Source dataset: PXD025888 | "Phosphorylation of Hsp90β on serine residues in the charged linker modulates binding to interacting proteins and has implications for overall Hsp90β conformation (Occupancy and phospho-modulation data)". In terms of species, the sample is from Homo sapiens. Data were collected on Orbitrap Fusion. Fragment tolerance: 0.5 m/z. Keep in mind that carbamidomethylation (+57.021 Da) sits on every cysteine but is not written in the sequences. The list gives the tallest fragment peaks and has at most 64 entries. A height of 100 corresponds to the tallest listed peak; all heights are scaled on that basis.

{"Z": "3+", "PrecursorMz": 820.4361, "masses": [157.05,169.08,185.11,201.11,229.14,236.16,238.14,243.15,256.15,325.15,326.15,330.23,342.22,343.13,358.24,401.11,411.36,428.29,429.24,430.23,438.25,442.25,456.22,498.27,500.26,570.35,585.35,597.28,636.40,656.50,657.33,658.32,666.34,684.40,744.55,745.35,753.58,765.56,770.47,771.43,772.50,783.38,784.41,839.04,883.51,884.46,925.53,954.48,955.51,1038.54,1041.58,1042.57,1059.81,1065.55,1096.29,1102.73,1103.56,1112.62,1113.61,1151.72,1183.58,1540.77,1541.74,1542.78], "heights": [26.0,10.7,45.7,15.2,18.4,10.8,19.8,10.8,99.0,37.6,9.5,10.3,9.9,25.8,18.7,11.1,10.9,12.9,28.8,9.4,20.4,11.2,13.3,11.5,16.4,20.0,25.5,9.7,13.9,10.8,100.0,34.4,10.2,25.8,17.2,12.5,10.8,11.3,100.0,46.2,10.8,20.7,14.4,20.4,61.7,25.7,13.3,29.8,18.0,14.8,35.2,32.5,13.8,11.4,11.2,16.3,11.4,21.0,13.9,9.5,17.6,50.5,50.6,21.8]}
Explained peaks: y4 = 442.25; y5 = 570.35; y6 = 657.33; y7 = 770.47; y8 = 883.51; y9 = 954.48; y10 = 1041.58; y11 = 1112.62; y12 = 1183.58; y15 = 1540.77; y16 2+ = 839.04; b4 = 343.13; b5 = 456.22; b6 = 585.35; b7 = 684.40; b8 = 783.38; b15 2+ = 753.58; b4-H2O = 325.15; b5-H2O = 438.25; b7-H2O = 666.34; b15-H2O 2+ = 744.55; a2 = 157.05; a5 = 428.29; y1 or b2 = 185.11; b3-H2O or y2-H2O = 238.14; y2 or b3 = 256.15; y21 2+ or b22 2+ = 1102.73; y6 M+1 = 658.32; y7 M+1 = 771.43; y8 M+1 = 884.46; y9 M+1 = 955.51; y11 M+1 = 1113.61; y15 M+1 = 1541.74
Interpretation: SPASIEVVK(+8.01)PMEAASAILSQADAR(+10.01)
Confidence: 0.99
Other candidates: none
Mods: a heavy SILAC label on K9 and a heavy SILAC label on R24; Mass error: +0.3 ppm; From protein: Guanine nucleotide-binding protein-like 3 (GNL3, Q9BVP2); Location: 324-347; Measured neutral mass: 2458.286 Da